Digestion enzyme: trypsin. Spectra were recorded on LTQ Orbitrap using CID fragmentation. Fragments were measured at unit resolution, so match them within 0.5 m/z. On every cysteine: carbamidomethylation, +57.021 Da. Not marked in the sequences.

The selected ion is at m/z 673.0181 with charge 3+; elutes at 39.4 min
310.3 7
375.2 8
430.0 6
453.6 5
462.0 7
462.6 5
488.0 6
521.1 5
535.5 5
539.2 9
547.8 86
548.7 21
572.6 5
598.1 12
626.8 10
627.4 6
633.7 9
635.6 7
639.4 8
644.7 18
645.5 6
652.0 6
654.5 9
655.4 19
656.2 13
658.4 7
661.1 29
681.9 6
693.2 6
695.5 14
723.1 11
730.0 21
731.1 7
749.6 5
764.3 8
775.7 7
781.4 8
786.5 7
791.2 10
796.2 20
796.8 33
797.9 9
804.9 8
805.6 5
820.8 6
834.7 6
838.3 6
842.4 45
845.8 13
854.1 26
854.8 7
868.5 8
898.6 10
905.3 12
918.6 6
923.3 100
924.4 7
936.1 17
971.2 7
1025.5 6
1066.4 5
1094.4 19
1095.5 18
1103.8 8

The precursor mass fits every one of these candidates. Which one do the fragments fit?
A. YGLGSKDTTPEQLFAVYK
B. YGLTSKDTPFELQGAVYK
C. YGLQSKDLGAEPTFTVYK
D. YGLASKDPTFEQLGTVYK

Final answer: A, YGLGSKDTTPEQLFAVYK. Counting the matched b and y ions gives 15 for A, 7 for B, 9 for C and 6 for D.

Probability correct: 99%
Assigned peaks: 923.3: b9 | 547.8: y9^2 | 842.4: y15^2 | 936.1: b17^2 | 639.4: b12^2 | 804.9: b15^2 or y14-H2O^2 | 868.5: y7 | 924.4: b9 isotope | 310.3: y2 | 627.4: y5